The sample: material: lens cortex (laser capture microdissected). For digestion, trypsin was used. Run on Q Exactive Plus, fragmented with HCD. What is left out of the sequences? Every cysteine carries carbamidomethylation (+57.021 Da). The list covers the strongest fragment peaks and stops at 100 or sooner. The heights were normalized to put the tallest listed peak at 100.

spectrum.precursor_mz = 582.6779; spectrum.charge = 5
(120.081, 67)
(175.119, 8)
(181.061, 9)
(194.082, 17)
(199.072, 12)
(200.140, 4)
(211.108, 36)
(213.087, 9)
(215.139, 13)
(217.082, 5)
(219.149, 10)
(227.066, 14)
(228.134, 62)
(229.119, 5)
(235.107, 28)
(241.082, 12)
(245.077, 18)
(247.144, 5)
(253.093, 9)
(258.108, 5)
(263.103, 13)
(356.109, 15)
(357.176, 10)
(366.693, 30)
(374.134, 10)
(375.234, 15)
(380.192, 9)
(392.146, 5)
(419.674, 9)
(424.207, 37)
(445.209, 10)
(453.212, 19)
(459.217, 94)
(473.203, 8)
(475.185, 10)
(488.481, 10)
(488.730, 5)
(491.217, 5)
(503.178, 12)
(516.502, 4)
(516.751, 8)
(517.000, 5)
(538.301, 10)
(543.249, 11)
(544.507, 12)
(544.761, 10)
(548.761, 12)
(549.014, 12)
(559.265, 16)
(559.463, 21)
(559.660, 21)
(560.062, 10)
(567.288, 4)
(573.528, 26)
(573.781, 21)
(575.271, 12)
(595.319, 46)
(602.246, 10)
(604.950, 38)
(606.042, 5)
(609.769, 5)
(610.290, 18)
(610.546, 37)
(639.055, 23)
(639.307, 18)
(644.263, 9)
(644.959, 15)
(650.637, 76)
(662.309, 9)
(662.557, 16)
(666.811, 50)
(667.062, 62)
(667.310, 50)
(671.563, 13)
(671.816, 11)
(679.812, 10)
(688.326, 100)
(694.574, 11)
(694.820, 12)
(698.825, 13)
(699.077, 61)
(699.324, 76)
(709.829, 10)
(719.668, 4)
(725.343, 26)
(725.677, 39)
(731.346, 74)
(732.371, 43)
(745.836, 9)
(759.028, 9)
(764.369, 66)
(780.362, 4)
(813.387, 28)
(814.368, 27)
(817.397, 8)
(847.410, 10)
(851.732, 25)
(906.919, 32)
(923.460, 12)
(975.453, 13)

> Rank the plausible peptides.
VQEDFVEIHGKHN[+0.9840]ERQDDHGYISR
Posterior probability: 95%
Could also be: VQEDFVEIHGKHNERQ[+0.9840]DDHGYISR, 5%
The fragments leave the site open.

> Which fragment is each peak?
120.081 F immonium, 175.119 y1, 200.140 a2, 211.108 b2-NH3, 217.082 internal-ED-CO, 219.149 internal-FV-CO, 227.066 internal-ED-H2O, 228.134 b2, 229.119 internal-VE, 235.107 internal-DF-CO, 245.077 internal-ED, 247.144 internal-FV, 253.093 internal-HN[+0.9840], 258.108 internal-QE, 263.103 internal-DF, 357.176 b3, 366.693 y6^2, 374.134 internal-EDF-H2O, 375.234 y3, 380.192 internal-EIH, 392.146 internal-EDF, 424.207 y7^2, 459.217 y11^3, 473.203 y8-NH3^2, 491.217 internal-EDFV, 538.301 y4, 543.249 y13^3, 595.319 y5, 602.246 b5-NH3, 604.950 y15^3, 650.637 y16^3, 679.812 y11-NH3^2, 688.326 y11^2, 731.346 y18^3, 732.371 y6, 745.836 y12^2, 764.369 y19^3, 813.387 y20^3, 814.368 y13^2, 847.410 y7, 851.732 y21^3, 906.919 y15^2, 975.453 y16^2

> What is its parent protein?
Alpha-crystallin A chain (CRYAA, P02470), residues 89 to 112.

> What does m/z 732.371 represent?
m/z 732.371 represents y6, namely the last 6 residues (HGYISR), charge 1+.

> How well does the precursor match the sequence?
Theoretical m/z 582.6770; mass error +1.5 ppm.

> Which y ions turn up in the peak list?
y1, y3, y4, y5, y6, y7, y11, y12, y13, y15, y16, y18, y19, y20 and y21.